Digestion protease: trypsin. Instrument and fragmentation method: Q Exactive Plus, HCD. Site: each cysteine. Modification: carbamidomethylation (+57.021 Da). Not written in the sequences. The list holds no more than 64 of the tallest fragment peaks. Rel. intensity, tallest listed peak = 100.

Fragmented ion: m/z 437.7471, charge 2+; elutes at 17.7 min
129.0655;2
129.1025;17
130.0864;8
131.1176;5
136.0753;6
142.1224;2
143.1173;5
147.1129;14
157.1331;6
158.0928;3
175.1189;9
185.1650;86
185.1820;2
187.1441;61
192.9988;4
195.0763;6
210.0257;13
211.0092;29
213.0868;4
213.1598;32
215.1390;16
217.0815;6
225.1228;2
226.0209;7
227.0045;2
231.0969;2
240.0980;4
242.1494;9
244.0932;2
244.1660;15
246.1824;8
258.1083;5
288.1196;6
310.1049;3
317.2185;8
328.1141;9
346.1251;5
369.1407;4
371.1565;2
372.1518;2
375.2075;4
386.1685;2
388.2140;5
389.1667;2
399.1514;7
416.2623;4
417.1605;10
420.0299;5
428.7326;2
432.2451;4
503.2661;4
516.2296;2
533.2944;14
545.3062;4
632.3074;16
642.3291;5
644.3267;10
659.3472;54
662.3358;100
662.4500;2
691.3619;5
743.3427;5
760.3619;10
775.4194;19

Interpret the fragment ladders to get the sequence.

Precursor: m/z 437.7471; charge: 2+; neutral mass: 873.480 Da.

y series, reading in from the C-terminus, initial value water plus a proton (19.018):
y1 147.1129: +128.0951 = K
y2 246.1824: +99.0695 = V
y3 317.2185: +71.0361 = A
y4 432.2451: +115.0266 = D
y5 533.2944: +101.0493 = T
y6 662.3358: +129.0414 = E
y7 775.4194: +113.0836 = L/I
How far from the last y ion to MH+? 99.07 = V

VIETDAVK is the matched peptide, and its calculated mass is 873.481 Da. Telling L from I takes more than these masses.

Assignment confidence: high
Identified fragments:
147.1129  y1
246.1824  y2
317.2185  y3
432.2451  y4
533.2944  y5
662.3358  y6
775.4194  y7
388.2140  y7^2
213.1598  b2
129.1025  y1-H2O
130.0864  y1-NH3
644.3267  y6-H2O
185.1650  a2
213.0868  internal ET-H2O
217.0815  internal TD
231.0969  internal ET
288.1196  internal TDA
328.1141  internal ETD-H2O
346.1251  internal ETD
417.1605  internal ETDA